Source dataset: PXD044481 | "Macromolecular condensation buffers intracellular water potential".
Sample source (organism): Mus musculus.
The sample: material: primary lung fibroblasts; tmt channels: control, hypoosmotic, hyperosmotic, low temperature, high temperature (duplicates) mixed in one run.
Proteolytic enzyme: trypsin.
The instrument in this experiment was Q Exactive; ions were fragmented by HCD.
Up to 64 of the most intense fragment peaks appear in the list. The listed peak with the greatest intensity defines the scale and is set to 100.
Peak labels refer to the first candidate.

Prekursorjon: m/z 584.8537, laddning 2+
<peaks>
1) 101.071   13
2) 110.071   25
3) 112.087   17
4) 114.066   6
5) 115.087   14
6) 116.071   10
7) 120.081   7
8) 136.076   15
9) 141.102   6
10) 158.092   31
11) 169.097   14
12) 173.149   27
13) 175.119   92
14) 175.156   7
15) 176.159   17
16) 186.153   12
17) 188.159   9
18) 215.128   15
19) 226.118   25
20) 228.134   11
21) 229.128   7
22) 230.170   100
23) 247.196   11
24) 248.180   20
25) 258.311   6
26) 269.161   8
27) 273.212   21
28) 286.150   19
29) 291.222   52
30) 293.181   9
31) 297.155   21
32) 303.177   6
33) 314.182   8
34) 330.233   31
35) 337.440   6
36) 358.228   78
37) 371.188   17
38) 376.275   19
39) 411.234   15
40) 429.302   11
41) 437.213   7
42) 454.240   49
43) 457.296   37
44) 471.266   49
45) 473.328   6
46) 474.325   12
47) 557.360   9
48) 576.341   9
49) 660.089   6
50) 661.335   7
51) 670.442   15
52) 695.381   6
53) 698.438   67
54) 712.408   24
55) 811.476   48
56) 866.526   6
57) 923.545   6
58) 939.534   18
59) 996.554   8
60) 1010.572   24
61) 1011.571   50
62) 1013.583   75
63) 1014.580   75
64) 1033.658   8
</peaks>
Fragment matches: 175.12: y1; 303.18: y3; 471.27: y5; 712.41: y7; 811.48: y8; 358.23: b1; 457.30: b2; 698.44: b4; 866.53: b6; 923.55: b7; 158.09: y1-NH3; 229.13: y2-NH3; 286.15: y3-NH3; 454.24: y5-NH3; 695.38: y7-NH3; 330.23: a1; 429.30: a2; 557.36: a3; 670.44: a4; 576.34: prec-NH3(2+); 141.10: internal PA-CO; 169.10: internal PA; 226.12: internal PAG; 228.13: internal VQ; 297.16: internal PAGA; 101.07: Q immonium; 112.09: R-NH3 immonium; 230.17: whole tag
ID: (tmt)-QVQIPAGAR, 99%
Modified residues: a TMT 6/10/11-plex tag on the N-terminus
Formula: C48[13C]4H90N15[15N]O14
Precursor mass error: +0.1 ppm
Intensity explained: 55%
Bond coverage: 6 of 8
Taxon: Mus musculus